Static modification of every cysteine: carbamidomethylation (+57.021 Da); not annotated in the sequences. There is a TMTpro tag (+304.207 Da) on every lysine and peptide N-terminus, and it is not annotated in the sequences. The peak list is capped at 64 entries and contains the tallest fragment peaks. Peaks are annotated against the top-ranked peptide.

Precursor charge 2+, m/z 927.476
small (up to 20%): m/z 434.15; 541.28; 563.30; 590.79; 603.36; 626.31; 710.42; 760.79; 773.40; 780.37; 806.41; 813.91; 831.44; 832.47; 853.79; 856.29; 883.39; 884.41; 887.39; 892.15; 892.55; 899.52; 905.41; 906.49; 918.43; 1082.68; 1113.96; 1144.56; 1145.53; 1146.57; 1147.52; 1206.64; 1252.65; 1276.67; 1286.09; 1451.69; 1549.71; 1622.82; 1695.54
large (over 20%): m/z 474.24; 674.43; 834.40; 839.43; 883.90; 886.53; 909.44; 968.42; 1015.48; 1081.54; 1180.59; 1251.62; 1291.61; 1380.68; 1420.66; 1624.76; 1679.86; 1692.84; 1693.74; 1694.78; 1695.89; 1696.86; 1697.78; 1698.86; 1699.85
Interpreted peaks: 474.24: y4 | 603.36: y5 +E | 674.43: y6 +A | 773.40: y7 +V | 886.53: y8 +L | 1015.48: y9 +E | 1144.56: y10 +E | 1291.61: y11 +F | 1420.66: y12 +E | 434.15: b1 +E | 563.30: b2 +E | 710.42: b3 +F | 839.43: b4 +E | 968.42: b5 +E | 1081.54: b6 +L | 1180.59: b7 +V | 1251.62: b8 +A | 1380.68: b9 +E | 1451.69: b10 +A | 1679.86: b12 +LD | 918.43: p-18^2+ | 887.39: y8 isotope | 1082.68: b6 isotope | 1145.53: y10 isotope | 1252.65: b8 isotope
Hits:
* EEFEELVAEALDR (confidence 99%)
Chemical formula: C75[13C]7H129N17[15N]2O29
Calculated mass: 1852.9379 Da
Cleavages seen: 11 of 12
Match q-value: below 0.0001
Measured neutral mass: 1852.937 Da

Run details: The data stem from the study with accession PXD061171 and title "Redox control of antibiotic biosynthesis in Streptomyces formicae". organism=Streptomyces formicae. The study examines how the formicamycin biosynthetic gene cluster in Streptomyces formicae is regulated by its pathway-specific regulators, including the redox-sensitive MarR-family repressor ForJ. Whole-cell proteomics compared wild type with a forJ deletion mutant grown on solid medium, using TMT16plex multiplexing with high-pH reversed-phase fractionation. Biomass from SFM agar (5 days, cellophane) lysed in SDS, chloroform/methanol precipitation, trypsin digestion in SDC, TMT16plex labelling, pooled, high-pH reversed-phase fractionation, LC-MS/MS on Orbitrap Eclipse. Recorded for this sample: material: whole-cell biomass; medium: SFM agar; time: 5 days growth. The sample was digested using trypsin. Recorded with CID fragmentation (instrument: Orbitrap Eclipse). Low-resolution MS/MS; allow 0.5 m/z on fragment masses.